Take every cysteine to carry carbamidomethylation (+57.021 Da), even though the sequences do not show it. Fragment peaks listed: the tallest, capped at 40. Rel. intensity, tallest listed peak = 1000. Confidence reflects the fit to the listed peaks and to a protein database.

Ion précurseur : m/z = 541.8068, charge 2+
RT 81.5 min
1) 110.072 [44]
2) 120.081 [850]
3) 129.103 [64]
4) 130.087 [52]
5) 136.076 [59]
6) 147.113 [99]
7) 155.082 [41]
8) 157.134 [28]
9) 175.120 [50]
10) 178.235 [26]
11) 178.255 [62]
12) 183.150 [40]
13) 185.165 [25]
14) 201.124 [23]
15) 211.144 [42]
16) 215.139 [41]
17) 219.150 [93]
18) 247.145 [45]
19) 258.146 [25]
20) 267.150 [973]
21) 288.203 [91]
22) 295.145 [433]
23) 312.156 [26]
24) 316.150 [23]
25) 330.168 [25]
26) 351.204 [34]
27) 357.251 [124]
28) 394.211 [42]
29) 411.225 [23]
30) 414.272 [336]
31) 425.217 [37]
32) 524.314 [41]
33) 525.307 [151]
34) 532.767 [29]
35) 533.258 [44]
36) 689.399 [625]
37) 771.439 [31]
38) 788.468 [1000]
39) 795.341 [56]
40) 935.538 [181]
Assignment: FFVFQGPIK
Posterior probability: 99%
Chemical formula: C56H79N11O11
Calculated mass: 1081.5961 Da
Precursor mass error: +2.8 ppm
Cleavages seen: 6 of 8
Precursor neutral mass: 1081.599 Da
Labelled peaks:
1) 110.072 [44] <unassigned>
2) 120.081 [850] <immonium F>
3) 129.103 [64] <y1-H2O>
4) 130.087 [52] <y1-NH3>
5) 136.076 [59] <unassigned>
6) 147.113 [99] <y1>
7) 155.082 [41] <int. GP>
8) 157.134 [28] <unassigned>
9) 175.120 [50] <unassigned>
10) 178.235 [26] <unassigned>
11) 178.255 [62] <unassigned>
12) 183.150 [40] <int. PI-CO>
13) 185.165 [25] <unassigned>
14) 201.124 [23] <unassigned>
15) 211.144 [42] <int. PI>
16) 215.139 [41] <unassigned>
17) 219.150 [93] <int. FV-CO>
18) 247.145 [45] <int. FV>
19) 258.146 [25] <unassigned>
20) 267.150 [973] <a2>
21) 288.203 [91] <unassigned>
22) 295.145 [433] <b2>
23) 312.156 [26] <unassigned>
24) 316.150 [23] <unassigned>
25) 330.168 [25] <unassigned>
26) 351.204 [34] <unassigned>
27) 357.251 [124] <y3>
28) 394.211 [42] <b3>
29) 411.225 [23] <unassigned>
30) 414.272 [336] <y4>
31) 425.217 [37] <unassigned>
32) 524.314 [41] <unassigned>
33) 525.307 [151] <y5-NH3>
34) 532.767 [29] <unassigned>
35) 533.258 [44] <unassigned>
36) 689.399 [625] <y6>
37) 771.439 [31] <y7-NH3>
38) 788.468 [1000] <y7>
39) 795.341 [56] <unassigned>
40) 935.538 [181] <y8>

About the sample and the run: The biological source of the sample is Moorella thermoacetica ATCC 39073. Proteomics of the Moorella thermoacetica-CdS photosynthetic biohybrid system, aiming to clarify electron transport, CO2 fixation and energy production. Conditions of this sample: strain: ATCC 39073. The proteins were cleaved with trypsin. Run on Orbitrap Fusion Lumos, fragmented with HCD.